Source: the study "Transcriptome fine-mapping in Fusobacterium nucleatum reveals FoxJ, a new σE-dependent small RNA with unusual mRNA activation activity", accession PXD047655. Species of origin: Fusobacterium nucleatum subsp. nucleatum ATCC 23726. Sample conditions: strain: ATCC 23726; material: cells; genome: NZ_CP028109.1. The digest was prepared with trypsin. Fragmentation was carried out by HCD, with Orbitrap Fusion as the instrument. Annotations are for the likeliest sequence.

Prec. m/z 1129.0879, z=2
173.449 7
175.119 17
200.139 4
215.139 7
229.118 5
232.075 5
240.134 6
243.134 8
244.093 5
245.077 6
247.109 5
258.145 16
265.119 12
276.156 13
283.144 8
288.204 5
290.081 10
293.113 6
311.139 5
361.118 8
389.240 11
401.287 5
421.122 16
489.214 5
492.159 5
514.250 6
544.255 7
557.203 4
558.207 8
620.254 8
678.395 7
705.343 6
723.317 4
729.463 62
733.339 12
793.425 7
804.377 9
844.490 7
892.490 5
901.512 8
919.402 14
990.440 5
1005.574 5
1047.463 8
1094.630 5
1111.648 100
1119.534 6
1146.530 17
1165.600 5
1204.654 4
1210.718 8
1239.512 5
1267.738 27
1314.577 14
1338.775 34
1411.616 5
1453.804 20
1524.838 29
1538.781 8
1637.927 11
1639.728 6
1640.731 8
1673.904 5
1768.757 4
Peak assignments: 175.119 y1 | 200.139 b2 | 232.075 internal AC[Carbamidomethyl] | 244.093 internal N[Deamidated]Q | 288.204 y2 | 290.081 internal C[Carbamidomethyl]E | 361.118 internal AC[Carbamidomethyl]E | 401.287 y3 | 421.122 internal C[Carbamidomethyl]EM | 489.214 b4 | 492.159 internal AC[Carbamidomethyl]EM | 620.254 b5 | 705.343 a6 | 729.463 y6 | 733.339 b6 | 804.377 b7 | 844.490 y7 | 901.512 y8 | 919.402 b8 | 990.440 b9 | 1047.463 b10 | 1094.630 y10-NH3 | 1111.648 y10 | 1146.530 b11 | 1210.718 y11 | 1267.738 y12 | 1338.775 y13 | 1453.804 y14 | 1524.838 y15 | 1637.927 y16
Likeliest peptide: KAC[Carbamidomethyl]EMLADAGVPLGN[Deamidated]QTVLLR 98%
PTMs: carbamidomethylation on C3 and deamidation on N15
Monoisotopic mass: 2256.1606 Da
Bonds covered: 15 of 20
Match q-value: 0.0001
Measured neutral mass: 2256.161 Da
Order not fixed by the main ion series: K1-A2, C3-E4, P12-L13, Q16-V18